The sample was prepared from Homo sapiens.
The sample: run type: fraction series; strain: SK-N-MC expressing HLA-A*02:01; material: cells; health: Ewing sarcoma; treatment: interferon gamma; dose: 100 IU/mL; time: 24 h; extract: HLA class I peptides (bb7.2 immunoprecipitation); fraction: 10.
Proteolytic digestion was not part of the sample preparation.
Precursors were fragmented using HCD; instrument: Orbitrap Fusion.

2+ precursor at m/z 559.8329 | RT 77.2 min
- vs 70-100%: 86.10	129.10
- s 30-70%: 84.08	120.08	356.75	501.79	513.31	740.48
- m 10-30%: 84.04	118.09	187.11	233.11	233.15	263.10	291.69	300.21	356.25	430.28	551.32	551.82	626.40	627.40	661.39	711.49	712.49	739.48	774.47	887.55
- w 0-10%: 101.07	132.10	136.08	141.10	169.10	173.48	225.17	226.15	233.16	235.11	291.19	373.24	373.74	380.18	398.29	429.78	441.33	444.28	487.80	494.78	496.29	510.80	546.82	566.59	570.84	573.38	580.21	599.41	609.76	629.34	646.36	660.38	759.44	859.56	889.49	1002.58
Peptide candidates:
- RLKDIIFDV: firm
Calculated mass: 1117.6495 Da; Precursor error: +1.5 ppm; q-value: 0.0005; Taxon: Homo sapiens; Observed mass: 1117.651 Da; Order taken from the database: R1-K3
Peak identities: imm L/I at 86.10; imm F at 120.08; imm K-NH3 at 84.08; b4 at 513.31; y2 at 233.11; b6 at 739.48; b5 at 626.40; parent-NH3++ 13C at 551.82; parent-NH3++ at 551.32; a6 at 711.49; y1 at 118.09; y3 at 380.18; b4-NH3 at 496.29; b3 at 398.29